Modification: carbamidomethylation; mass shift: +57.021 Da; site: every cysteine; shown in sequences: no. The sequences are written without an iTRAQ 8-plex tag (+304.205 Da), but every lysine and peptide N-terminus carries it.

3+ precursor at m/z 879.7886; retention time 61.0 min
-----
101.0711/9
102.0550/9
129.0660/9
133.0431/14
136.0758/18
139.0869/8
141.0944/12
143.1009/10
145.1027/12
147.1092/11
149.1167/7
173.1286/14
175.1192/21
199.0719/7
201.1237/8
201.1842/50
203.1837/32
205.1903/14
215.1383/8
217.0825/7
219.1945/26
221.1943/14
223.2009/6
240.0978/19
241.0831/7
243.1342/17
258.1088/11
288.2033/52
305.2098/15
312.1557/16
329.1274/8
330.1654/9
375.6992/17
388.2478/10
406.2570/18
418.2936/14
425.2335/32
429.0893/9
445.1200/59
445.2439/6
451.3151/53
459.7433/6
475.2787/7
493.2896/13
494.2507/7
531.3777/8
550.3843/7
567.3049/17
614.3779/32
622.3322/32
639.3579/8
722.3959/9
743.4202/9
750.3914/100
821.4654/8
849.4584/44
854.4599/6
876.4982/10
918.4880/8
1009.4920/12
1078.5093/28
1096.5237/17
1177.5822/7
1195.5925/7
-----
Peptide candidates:
#1 TSEQVCSVLESLEQEYK (0.99)
Elemental formula: C99[13C]14H185N27[15N]2O40S | Calculated monoisotopic mass: 2636.3465 Da | Intensity explained: 45% | Cleavages seen: 11 of 16 | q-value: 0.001 | Neutral mass: 2636.344 Da | Order not shown by the fragments: L9-Q14
Labelled peaks: [(101.0711, "immonium Q"), (102.0550, "immonium E"), (133.0431, "immonium C(cam)"), (136.0758, "immonium Y"), (305.2098, "intact tag"), (312.1557, "int LES-H2O"), (330.1654, "int LES"), (406.2570, "b1"), (451.3151, "y1"), (475.2787, "b2-H2O"), (493.2896, "b2"), (614.3779, "y2"), (622.3322, "b3"), (722.3959, "a4"), (743.4202, "y3"), (750.3914, "b4"), (821.4654, "a5"), (849.4584, "b5"), (854.4599, "y4-NH3"), (1009.4920, "b6"), (1078.5093, "b7-H2O"), (1096.5237, "b7"), (1177.5822, "b8-H2O"), (1195.5925, "b8")]

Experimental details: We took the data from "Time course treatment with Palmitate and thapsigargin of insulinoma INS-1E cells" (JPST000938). Material from Rattus rattus was analysed. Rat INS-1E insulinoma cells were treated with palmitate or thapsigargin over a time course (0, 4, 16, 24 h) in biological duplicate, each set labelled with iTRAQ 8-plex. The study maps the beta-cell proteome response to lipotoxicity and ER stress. Conditions of this sample: material: INS-1E insulinoma cells; strain: INS-1E. For digestion, trypsin was used. Fragmentation by HCD; spectra measured on LTQ Orbitrap Velos.